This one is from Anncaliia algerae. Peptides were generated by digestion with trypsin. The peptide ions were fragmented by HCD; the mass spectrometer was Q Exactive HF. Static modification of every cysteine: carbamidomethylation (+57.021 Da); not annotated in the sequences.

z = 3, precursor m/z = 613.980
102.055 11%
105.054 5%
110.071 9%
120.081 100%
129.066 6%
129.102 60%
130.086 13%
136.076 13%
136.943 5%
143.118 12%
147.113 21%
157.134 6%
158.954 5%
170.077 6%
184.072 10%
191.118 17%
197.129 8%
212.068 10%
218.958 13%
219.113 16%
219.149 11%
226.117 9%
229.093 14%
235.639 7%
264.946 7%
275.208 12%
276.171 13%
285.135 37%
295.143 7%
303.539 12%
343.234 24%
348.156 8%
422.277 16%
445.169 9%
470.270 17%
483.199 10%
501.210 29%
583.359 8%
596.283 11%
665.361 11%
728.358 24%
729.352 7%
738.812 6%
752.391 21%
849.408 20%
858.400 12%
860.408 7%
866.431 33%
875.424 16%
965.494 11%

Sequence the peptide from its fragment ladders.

Precursor neutral mass is 1838.918 Da (m/z 613.980, charge state 3+).

y series, C-terminal end first, starting from the mass of water plus a proton (19.018):
y1 147.113: +128.095 = K
y2 275.208: +128.095 = K
y3 422.277: +147.069 = F
y5 665.361: +243.084 = a gap that may be D + Q, or E + N, or G + W (this step gives no order)
y6 752.391: +87.030 = S
y7 866.431: +114.040 = N
y8 965.494: +99.063 = V
Spacing between the final y ion and MH+: 874.43 = a gap (residues unknown)

Stepping through the b ions from the N-terminus, beginning from a proton (1.007):
b2 229.093: +228.086 = a gap that may be M + P, or N + N (this step gives no order)
b4 470.270: +241.177 = a gap that may be K + L/I (this step gives no order)
b6 728.358: +258.088 = possibly E + E
b7 875.424: +147.066 = F

Putting the steps together: [gap 228.086][gap 241.177][gap 258.088]FVNS[gap 243.084]FKK. This is not a full sequence.

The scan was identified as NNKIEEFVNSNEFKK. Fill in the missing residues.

NN accounts for the 228.086 gap (calc. 228.086).
KI accounts for the 241.177 gap (calc. 241.179).
EE accounts for the 258.088 gap (calc. 258.085).
NE accounts for the 243.084 gap (calc. 243.086).
Whole peptide: calculated 1838.916 Da, measured 1838.918.

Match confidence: 0.99
What each peak is: y1 = 147.113; y2 = 275.208; y3 = 422.277; y5 = 665.361; y6 = 752.391; y7 = 866.431; y8 = 965.494; b2 = 229.093; b4 = 470.270; b4^2+ = 235.639; b6 = 728.358; b7 = 875.424; y1-H2O = 129.102; y1-NH3 = 130.086; y7-NH3 = 849.408; b2-NH3 = 212.068; b7-NH3 = 858.400; int. FK = 276.171; int. NSNE = 445.169; imm. E = 102.055; imm. F = 120.081